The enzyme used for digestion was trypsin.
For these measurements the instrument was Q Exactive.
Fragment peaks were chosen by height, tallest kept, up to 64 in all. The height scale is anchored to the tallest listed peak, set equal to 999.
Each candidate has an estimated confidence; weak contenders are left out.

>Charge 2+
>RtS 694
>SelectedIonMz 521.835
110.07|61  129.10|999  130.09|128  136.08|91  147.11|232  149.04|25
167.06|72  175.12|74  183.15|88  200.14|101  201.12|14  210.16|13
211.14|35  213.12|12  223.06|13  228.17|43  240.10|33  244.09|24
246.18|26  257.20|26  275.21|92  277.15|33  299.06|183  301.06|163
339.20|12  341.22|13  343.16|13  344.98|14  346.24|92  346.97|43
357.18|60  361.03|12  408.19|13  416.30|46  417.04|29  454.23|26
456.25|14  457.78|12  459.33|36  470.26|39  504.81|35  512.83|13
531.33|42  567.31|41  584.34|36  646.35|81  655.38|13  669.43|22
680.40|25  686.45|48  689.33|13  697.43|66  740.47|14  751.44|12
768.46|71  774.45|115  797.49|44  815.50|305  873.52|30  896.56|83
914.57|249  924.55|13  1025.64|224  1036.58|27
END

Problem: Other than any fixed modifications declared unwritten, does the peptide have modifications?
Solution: No, there is none to report.

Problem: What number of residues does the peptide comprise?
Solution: Residues: 9.

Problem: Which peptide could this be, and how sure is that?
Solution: KVENLIAKK
Reliability: 99%

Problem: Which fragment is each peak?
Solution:
129.10 y1-H2O
130.09 y1-NH3
147.11 y1
210.16 b2-H2O
211.14 b2-NH3
228.17 b2
257.20 y2-H2O
275.21 y2
339.20 b3-H2O
341.22 internal NLI
343.16 internal VEN
346.24 y3
357.18 internal ENL
454.23 b4-NH3
457.78 y8(2+)
459.33 y4
470.26 internal ENLI
512.83 parent-H2O(2+)
567.31 b5-NH3
584.34 b5
669.43 y6-NH3
680.40 b6-NH3
686.45 y6
697.43 b6
751.44 b7-NH3
768.46 b7
797.49 y7-H2O
815.50 y7
896.56 b8
914.57 y8